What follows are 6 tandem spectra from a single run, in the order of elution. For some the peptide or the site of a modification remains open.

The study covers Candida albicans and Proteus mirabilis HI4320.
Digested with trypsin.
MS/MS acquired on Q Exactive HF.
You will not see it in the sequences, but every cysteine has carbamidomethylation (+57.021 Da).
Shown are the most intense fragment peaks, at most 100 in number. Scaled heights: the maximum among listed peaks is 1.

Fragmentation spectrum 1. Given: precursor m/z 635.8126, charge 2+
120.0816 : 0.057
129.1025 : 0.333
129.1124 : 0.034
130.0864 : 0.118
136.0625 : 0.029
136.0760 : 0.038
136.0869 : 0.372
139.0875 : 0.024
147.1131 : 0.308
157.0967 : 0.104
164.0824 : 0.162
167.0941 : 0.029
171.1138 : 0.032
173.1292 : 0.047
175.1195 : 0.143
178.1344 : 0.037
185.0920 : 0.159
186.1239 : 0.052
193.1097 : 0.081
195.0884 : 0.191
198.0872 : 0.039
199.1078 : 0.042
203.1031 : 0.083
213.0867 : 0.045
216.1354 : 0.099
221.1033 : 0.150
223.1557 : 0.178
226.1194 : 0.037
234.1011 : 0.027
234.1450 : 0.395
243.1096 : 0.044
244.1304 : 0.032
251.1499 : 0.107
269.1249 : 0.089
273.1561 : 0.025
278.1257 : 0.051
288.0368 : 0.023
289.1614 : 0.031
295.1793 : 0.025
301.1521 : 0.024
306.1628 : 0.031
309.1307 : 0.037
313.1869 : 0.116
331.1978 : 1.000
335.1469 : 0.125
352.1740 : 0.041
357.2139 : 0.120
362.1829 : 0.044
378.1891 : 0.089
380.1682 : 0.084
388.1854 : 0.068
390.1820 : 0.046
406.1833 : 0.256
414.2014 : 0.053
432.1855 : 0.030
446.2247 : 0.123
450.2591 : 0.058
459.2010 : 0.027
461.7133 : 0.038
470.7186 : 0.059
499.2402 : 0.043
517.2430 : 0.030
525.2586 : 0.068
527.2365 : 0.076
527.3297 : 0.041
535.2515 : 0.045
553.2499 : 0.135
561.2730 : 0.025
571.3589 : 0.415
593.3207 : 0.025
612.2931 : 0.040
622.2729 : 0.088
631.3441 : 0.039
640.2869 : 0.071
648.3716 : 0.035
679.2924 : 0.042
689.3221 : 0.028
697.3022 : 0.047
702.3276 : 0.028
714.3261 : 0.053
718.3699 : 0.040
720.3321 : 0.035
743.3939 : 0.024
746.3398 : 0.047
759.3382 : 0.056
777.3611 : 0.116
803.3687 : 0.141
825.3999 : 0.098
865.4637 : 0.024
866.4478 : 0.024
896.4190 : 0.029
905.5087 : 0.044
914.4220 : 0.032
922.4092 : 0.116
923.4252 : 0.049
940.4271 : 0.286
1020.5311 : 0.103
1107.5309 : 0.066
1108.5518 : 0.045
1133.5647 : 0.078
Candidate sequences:
* (+26.02)-HGGGAFSGKDPSK (80%)
Peak assignments: F immonium at 120.08; y1-H2O+ at 129.10; y1-NH3+ at 130.09; a1+ at 136.09; y1+ at 147.11; PS-CO internal at 157.10; b1+ at 164.08; PS internal at 185.09; GK internal at 186.12; a2+ at 193.11; DP internal at 213.09; y2-H2O+ at 216.14; b2+ at 221.10; y2+ at 234.15; GGGA internal at 243.11; KD internal at 244.13; SGK internal at 273.16; b3+ at 278.13; GKD internal at 301.15; y3-H2O+ at 313.19; y3+ at 331.20; b4+ at 335.15; a5+ at 378.19; SGKD internal at 388.19; b5+ at 406.18; y4+ at 446.22; b10-H2O++ at 461.71; b10++ at 470.72; a6+ at 525.26; b6+ at 553.25; a7+ at 612.29; b7-H2O+ at 622.27; y6+ at 631.34; b7+ at 640.29; b8-H2O+ at 679.29; b8+ at 697.30; y7+ at 718.37; b9+ at 825.40; b10-H2O+ at 922.41; b10+ at 940.43; y12+ at 1107.53

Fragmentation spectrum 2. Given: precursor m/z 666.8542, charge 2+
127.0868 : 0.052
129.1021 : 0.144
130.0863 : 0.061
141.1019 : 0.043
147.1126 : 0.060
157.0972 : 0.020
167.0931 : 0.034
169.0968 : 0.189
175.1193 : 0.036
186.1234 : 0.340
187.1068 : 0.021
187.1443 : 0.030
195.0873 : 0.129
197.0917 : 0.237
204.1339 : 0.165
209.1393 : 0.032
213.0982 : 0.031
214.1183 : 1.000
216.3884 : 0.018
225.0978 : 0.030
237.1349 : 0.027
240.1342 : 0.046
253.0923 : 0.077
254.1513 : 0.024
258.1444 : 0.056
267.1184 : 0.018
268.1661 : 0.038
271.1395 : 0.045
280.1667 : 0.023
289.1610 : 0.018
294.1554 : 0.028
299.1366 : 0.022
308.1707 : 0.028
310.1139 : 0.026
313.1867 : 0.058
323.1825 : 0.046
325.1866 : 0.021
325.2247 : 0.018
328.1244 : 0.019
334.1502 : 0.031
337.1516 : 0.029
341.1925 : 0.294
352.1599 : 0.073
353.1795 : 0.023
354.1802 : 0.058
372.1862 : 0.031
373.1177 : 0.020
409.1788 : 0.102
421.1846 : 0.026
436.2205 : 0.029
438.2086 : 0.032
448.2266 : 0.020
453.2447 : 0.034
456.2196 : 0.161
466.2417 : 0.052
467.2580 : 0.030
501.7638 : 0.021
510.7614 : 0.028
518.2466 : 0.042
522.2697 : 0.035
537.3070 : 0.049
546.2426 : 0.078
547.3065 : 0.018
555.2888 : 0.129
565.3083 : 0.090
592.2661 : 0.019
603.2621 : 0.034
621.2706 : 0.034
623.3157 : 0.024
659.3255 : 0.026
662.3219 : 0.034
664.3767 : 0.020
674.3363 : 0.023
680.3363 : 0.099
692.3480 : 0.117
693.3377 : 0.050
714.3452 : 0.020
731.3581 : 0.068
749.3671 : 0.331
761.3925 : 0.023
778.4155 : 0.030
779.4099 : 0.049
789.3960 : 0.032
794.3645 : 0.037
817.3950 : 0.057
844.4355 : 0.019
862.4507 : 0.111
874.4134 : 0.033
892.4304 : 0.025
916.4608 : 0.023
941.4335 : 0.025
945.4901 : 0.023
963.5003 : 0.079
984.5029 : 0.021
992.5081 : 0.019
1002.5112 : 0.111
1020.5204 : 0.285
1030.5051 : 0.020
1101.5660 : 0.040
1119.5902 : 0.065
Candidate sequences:
* VNVGTIGHVDHGK (99%)
Theoretical neutral mass: 1331.6946 Da
Taxon: Proteus mirabilis
Cleavage: one end was not made by the enzyme
Residues the ladder does not order: V1-N2
Peak assignments: y1-H2O+ at 129.10; y1-NH3+ at 130.09; y1+ at 147.11; VG internal at 157.10; GH-CO internal at 167.09; a2+ at 186.12; y2-NH3+ at 187.11; GH internal at 195.09; b2-NH3+ at 197.09; y2+ at 204.13; HV-CO internal at 209.14; b2+ at 214.12; DH-CO internal at 225.10; HV internal at 237.13; VGT-H2O internal at 240.13; DH internal at 253.09; VGT internal at 258.14; NVG internal at 271.14; GHV internal at 294.16; IGH internal at 308.17; DHG internal at 310.11; b3+ at 313.19; y3-H2O+ at 323.18; y3+ at 341.19; HVD internal at 352.16; b4-NH3+ at 353.18; NVGT internal at 372.19; y4-H2O+ at 438.21; b5-H2O+ at 453.24; y4+ at 456.22; y10-H2O++ at 501.76; y10++ at 510.76; y5+ at 555.29; y6-H2O+ at 674.34; y6+ at 692.35; y7-H2O+ at 731.36; y7+ at 749.37; b8-NH3+ at 761.39; b8+ at 778.42; y8-H2O+ at 844.44; y8+ at 862.45; y9-H2O+ at 945.49; y9+ at 963.50; b10+ at 992.51; y10-H2O+ at 1002.51; y10+ at 1020.52; y11+ at 1119.59

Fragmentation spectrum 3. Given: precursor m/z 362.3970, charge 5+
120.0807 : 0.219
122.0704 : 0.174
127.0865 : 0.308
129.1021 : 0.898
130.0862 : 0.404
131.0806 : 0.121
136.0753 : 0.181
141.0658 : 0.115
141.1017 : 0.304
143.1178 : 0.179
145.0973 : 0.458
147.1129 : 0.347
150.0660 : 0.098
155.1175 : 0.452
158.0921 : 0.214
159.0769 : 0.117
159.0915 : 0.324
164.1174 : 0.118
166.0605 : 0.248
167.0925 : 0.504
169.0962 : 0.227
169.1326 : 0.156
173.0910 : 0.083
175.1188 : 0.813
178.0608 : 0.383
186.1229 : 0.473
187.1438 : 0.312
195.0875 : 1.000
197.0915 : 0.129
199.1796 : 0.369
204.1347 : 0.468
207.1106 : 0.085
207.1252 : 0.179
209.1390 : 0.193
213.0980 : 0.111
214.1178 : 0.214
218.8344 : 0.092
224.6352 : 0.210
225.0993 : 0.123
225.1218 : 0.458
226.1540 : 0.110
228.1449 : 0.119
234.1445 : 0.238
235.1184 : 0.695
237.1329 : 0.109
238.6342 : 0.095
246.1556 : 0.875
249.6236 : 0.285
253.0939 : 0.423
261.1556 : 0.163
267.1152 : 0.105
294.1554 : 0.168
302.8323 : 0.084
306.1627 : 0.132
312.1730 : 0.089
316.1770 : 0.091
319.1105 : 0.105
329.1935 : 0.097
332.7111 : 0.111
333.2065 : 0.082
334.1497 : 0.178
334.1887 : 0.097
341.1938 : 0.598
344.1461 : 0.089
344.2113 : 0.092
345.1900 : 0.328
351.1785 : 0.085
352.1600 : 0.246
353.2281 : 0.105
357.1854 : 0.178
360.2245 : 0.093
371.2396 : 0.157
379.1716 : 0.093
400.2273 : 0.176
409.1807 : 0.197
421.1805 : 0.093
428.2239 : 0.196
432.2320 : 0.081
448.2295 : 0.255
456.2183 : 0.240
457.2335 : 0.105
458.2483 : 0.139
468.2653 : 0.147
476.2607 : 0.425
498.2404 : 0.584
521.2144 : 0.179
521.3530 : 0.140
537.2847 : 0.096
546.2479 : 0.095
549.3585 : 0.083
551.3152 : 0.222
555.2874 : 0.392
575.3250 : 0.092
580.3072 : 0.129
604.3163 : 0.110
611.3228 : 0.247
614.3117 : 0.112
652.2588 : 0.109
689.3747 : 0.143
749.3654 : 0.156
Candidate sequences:
* (+26.02)-SKPHVNVGTIGHVDHGK (90%)
Theoretical neutral mass: 1806.9489 Da
Taxon: Proteus mirabilis
Residues the ladder does not order: S1-H4, V7-T9, G11-H12
Peak assignments: y1-H2O+ at 129.10; y1-NH3+ at 130.09; y1+ at 147.11; y2-H2O+ at 186.12; y2+ at 204.13; b2-NH3+ at 225.12; b4++ at 238.63; b9+++ at 316.18; y3+ at 341.19; b6++ at 345.19; y4+ at 456.22; b4-H2O+ at 458.25; b4+ at 476.26; y5-H2O+ at 537.28; y5+ at 555.29; b5+ at 575.33; b6+ at 689.37; y7+ at 749.37

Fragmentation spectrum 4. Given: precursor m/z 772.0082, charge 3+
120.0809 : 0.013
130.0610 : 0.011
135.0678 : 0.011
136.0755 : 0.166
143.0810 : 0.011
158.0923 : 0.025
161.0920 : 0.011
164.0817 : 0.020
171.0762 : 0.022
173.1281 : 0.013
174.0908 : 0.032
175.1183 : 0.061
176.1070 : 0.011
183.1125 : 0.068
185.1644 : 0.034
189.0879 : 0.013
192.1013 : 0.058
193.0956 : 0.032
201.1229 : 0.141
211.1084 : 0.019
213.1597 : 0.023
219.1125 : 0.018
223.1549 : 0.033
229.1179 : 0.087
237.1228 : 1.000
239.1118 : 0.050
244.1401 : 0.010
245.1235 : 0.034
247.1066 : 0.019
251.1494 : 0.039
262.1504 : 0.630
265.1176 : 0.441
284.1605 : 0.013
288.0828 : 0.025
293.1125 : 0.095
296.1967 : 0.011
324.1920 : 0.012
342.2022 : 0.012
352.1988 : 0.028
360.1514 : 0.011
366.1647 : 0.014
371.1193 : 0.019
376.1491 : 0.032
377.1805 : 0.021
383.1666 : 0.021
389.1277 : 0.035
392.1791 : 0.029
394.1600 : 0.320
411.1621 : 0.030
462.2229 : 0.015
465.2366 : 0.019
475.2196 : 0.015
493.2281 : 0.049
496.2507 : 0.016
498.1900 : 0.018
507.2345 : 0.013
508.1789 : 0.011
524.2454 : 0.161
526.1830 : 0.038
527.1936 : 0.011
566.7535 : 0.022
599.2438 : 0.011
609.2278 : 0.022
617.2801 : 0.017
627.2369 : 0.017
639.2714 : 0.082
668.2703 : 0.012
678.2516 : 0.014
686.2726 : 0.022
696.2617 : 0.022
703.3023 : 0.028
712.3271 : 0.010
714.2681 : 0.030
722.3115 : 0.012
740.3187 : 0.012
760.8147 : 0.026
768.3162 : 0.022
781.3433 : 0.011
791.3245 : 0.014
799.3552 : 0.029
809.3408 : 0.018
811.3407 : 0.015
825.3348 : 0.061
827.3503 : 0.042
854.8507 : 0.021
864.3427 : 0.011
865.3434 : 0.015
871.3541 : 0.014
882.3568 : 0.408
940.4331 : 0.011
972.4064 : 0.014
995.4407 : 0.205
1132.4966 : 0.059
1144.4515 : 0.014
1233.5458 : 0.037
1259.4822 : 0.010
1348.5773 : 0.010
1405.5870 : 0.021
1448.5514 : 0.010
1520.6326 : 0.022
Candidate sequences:
* TYEVLSTN(+0.98)GDTHLGGEDFDSR (99%)
Theoretical neutral mass: 2313.0033 Da
Taxon: Proteus mirabilis
Residues the ladder does not order: T1-Y2
Peak assignments: F immonium at 120.08; Y immonium at 136.08; y1-NH3+ at 158.09; ST-CO internal at 161.09; ST-H2O internal at 171.08; LS-CO internal at 173.13; y1+ at 175.12; LS-H2O internal at 183.11; VL-CO internal at 185.16; ST internal at 189.09; LS internal at 201.12; EV-H2O internal at 211.11; VL internal at 213.16; HL-CO internal at 223.15; EV internal at 229.12; a2+ at 237.12; TH internal at 239.11; y2-H2O+ at 244.14; y2-NH3+ at 245.12; b2-H2O+ at 247.11; HL internal at 251.15; y2+ at 262.15; b2+ at 265.12; N(+0.98)GD internal at 288.08; YE internal at 293.11; EVL-H2O internal at 324.19; EVL internal at 342.20; THL internal at 352.20; y3-NH3+ at 360.15; a3+ at 366.16; b3-H2O+ at 376.15; y3+ at 377.18; TN(+0.98)GD internal at 389.13; YEV internal at 392.18; b3+ at 394.16; GDTH internal at 411.16; a4+ at 465.24; b4-H2O+ at 475.22; b4+ at 493.23; y4+ at 524.25; y10++ at 566.75; y11++ at 617.28; y5+ at 639.27; y13++ at 703.30; y14++ at 760.81; y6+ at 768.32; y15++ at 811.34; y7+ at 825.33; y16++ at 854.85; y8-H2O+ at 864.34; y8+ at 882.36; y9+ at 995.44; y10+ at 1132.50; y11+ at 1233.55; y12+ at 1348.58; y13+ at 1405.59; y14+ at 1520.63

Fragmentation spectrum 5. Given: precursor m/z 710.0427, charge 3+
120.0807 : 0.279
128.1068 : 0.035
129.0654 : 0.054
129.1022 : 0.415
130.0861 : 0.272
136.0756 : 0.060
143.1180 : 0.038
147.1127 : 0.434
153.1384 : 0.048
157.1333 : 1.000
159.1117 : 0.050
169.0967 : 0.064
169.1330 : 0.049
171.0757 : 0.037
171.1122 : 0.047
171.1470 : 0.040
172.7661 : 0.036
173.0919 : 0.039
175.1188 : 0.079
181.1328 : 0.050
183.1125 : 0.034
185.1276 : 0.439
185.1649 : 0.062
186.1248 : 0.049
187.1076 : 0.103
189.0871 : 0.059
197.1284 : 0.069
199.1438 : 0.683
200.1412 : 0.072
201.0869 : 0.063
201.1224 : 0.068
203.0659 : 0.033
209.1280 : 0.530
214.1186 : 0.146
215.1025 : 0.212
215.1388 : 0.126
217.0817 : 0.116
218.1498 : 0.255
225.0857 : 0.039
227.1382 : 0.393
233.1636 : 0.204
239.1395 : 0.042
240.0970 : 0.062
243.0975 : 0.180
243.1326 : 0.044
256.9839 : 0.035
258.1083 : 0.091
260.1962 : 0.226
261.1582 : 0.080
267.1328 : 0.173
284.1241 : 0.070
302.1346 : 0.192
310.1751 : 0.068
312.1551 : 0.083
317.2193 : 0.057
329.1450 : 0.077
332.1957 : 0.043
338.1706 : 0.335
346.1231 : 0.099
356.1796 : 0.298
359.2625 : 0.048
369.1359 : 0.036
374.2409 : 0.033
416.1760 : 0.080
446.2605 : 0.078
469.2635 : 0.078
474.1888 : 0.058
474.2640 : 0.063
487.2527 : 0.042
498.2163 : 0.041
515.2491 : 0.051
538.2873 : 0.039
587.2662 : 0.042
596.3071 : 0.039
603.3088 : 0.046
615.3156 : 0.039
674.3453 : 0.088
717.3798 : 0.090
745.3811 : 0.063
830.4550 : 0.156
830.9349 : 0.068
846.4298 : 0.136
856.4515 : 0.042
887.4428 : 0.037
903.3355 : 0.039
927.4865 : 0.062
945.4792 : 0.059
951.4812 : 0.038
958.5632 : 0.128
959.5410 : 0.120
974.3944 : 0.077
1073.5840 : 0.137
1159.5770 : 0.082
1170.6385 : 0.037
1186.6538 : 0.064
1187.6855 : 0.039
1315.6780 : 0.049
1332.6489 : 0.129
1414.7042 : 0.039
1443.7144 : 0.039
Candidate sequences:
* (+26.02)-ISELSEEQIDKLRDEVAK (90%)
Theoretical neutral mass: 2127.1059 Da
Taxon: Proteus mirabilis
Residues the ladder does not order: I1-S2, S5-I9, K11-L12, R13-D14
Peak assignments: y1-H2O+ at 129.10; y1-NH3+ at 130.09; y1+ at 147.11; y3++ at 159.11; a2+ at 199.14; y2-NH3+ at 201.12; b2-H2O+ at 209.13; y2+ at 218.15; b2+ at 227.14; y3+ at 317.22; b3-H2O+ at 338.17; SEE internal at 346.12; b3+ at 356.18; y4+ at 446.26; b4+ at 469.26; b5-H2O+ at 538.29; y6+ at 717.38; y16++ at 951.48; y8+ at 958.56; y9+ at 1073.58

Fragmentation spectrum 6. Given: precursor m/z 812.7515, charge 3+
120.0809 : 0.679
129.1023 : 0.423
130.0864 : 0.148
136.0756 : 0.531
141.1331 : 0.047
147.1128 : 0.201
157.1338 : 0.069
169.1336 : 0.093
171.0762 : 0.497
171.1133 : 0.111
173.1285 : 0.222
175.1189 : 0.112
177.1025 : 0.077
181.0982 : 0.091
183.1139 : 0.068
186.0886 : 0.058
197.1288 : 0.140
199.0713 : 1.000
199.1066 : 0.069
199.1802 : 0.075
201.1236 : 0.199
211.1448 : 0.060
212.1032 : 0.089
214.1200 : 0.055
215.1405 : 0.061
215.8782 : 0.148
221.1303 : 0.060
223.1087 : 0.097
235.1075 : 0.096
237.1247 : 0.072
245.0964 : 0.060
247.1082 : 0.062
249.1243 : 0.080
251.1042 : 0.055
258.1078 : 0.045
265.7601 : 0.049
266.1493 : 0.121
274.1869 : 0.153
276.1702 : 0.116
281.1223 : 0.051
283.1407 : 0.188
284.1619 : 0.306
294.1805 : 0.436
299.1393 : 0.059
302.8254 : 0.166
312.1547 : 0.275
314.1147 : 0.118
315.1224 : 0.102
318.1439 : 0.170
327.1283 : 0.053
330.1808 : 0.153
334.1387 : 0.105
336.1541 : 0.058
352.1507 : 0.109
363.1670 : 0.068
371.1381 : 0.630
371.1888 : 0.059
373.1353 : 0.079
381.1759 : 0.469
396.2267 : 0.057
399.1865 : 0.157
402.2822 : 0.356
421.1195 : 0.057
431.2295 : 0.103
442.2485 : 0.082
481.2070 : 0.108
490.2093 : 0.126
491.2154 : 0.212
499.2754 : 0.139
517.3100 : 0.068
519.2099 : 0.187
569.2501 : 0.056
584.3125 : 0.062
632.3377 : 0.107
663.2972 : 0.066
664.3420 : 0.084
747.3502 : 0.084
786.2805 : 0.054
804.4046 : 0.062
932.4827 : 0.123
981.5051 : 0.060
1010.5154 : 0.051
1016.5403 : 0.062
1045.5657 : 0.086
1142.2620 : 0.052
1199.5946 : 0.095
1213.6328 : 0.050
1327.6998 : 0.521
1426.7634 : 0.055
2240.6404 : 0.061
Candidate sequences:
* (+26.02)-DGISYTFSIVPNALGKDDDVRK (90%)
Theoretical neutral mass: 2435.2333 Da
Taxon: Proteus mirabilis
Residues the ladder does not order: D1-G2, Y5-T6, F7-I9, P11-A13, G15-D17, V20-R21
Peak assignments: F immonium at 120.08; y1-H2O+ at 129.10; y1-NH3+ at 130.09; Y immonium at 136.08; y1+ at 147.11; VP-CO internal at 169.13; a2+ at 171.08; GI internal at 171.11; IS-CO internal at 173.13; IS-H2O internal at 183.11; NA internal at 186.09; VP internal at 197.13; b2+ at 199.07; IS internal at 201.12; PN internal at 212.10; TF-CO internal at 221.13; SY-CO internal at 223.11; FS internal at 235.11; TF internal at 249.12; SY internal at 251.10; PNA internal at 283.14; a3+ at 284.16; b3+ at 312.15; TFS-H2O internal at 318.14; SYT-H2O internal at 334.14; TFS internal at 336.15; SYT internal at 352.15; b4-H2O+ at 381.18; PNAL internal at 396.23; b4+ at 399.19; y3+ at 402.28; y4+ at 517.31; y5+ at 632.34; b6+ at 663.30; y8+ at 932.48; y18-H2O++ at 1010.52; y9+ at 1045.57; y12+ at 1327.70; y13+ at 1426.76